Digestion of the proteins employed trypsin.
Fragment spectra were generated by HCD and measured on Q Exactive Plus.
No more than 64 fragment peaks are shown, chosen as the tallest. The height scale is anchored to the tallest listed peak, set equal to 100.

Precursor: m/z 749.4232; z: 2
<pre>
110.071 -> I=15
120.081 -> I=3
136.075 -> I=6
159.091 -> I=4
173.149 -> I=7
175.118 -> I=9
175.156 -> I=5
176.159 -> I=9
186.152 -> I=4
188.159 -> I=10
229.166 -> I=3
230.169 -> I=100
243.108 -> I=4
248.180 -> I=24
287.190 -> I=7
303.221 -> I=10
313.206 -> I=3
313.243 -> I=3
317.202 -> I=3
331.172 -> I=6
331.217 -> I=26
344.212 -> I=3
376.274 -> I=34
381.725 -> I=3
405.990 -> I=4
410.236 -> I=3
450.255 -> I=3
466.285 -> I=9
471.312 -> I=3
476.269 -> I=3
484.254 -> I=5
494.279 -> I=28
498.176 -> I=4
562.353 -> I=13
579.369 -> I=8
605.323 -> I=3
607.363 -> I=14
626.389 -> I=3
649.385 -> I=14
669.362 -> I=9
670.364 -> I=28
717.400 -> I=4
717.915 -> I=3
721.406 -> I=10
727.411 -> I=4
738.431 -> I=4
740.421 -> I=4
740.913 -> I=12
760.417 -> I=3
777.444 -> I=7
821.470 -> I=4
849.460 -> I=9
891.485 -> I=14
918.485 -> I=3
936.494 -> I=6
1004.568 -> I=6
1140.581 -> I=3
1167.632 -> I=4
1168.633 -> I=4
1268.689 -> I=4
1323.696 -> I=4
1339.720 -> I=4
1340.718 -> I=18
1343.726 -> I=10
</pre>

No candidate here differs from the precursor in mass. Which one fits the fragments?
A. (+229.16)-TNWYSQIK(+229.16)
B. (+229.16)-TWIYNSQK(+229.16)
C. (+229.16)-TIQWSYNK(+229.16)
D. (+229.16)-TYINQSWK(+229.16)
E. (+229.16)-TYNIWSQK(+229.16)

Best fit: D
The number of matched b and y ions is 3 for A, 3 for B, 4 for C, 13 for D and 7 for E.

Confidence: 0.99
Identified fragments: 136.075 [Imm-Y]; 159.091 [Imm-W]; 230.169 [tag ion]; 243.108 [int NQ]; 303.221 [a1]; 331.217 [b1]; 376.274 [y1]; 466.285 [a2]; 476.269 [b2-H2O]; 494.279 [b2]; 562.353 [y2]; 579.369 [a3]; 607.363 [b3]; 649.385 [y3]; 721.406 [b4]; 740.421 [p-H2O²⁺]; 740.913 [p-NH3²⁺]; 760.417 [y4-NH3]; 777.444 [y4]; 821.470 [a5]; 849.460 [b5]; 891.485 [y5]; 918.485 [b6-H2O]; 936.494 [b6]; 1004.568 [y6]; 1167.632 [y7]; 1168.633 [y7 13C]